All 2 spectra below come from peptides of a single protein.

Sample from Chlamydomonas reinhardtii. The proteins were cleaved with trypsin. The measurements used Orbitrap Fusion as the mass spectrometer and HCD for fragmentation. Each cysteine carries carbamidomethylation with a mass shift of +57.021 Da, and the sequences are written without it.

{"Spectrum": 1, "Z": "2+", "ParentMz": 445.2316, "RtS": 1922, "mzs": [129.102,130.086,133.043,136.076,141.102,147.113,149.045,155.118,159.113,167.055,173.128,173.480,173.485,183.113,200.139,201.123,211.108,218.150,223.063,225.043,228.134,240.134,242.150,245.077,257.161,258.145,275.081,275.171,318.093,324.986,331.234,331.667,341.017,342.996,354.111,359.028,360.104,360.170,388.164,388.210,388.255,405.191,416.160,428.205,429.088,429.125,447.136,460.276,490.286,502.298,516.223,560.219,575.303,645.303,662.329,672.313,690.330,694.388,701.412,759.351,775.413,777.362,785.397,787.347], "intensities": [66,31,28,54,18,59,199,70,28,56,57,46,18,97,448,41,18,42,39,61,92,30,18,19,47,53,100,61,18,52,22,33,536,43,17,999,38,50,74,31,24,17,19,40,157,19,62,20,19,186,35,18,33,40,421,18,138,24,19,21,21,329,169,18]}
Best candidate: NLCGGLQK, 99%
Labelled peaks:
m/z 147.113: y1
m/z 275.171: y2
m/z 388.255: y3
m/z 502.298: y5
m/z 662.329: y6
m/z 331.667: y6^2
m/z 775.413: y7
m/z 388.210: y7^2
m/z 228.134: b2
m/z 388.164: b3
m/z 129.102: y1-H2O
m/z 130.086: y1-NH3
m/z 257.161: y2-H2O
m/z 258.145: y2-NH3
m/z 645.303: y6-NH3
m/z 211.108: b2-NH3
m/z 200.139: a2
m/z 360.170: a3
m/z 275.081: internal-CGG
m/z 133.043: C(cam) immonium
Another precursor seems to contribute: LSDDEIAK, 2+, precursor 445.73. Ions: b2 201.123, y2 218.150, y3 331.234, y4 460.276, b5 560.219, y5 575.303, y6 690.330, y7 777.362

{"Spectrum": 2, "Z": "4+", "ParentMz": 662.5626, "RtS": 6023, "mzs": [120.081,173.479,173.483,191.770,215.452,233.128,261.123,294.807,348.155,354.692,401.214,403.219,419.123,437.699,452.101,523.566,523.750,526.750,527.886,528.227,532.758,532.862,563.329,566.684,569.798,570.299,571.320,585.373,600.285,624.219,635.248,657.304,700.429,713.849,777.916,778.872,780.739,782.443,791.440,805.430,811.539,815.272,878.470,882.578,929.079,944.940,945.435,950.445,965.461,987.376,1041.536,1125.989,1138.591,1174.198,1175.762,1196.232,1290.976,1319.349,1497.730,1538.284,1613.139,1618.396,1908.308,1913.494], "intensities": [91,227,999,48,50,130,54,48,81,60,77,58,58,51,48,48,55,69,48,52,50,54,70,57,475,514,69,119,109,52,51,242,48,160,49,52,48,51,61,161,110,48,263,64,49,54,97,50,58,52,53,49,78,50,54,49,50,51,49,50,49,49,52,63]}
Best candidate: CEEIKVDAFEINFSCPHGLPER, 99%
Labelled peaks:
m/z 401.214: y3
m/z 571.320: y5
m/z 354.692: y6^2
m/z 805.430: y7
m/z 403.219: y7^2
m/z 965.461: y8
m/z 526.750: y9^2
m/z 600.285: y10^2
m/z 657.304: y11^2
m/z 713.849: y12^2
m/z 944.940: y16^2
m/z 419.123: b3
m/z 437.699: b7^2
m/z 945.435: b8
m/z 348.155: internal-AFE
m/z 120.081: F immonium

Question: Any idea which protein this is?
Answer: dihydropyrimidine dehydrogenase (NADP(+)) (CHLRE_13g578750v5, A0A2K3D064).

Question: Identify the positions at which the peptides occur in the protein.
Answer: CEEIKVDAFEINFSCPHGLPER (181-202), NLCGGLQK (358-365).

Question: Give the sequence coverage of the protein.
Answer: Coverage by residue: 30 of 431 (7%).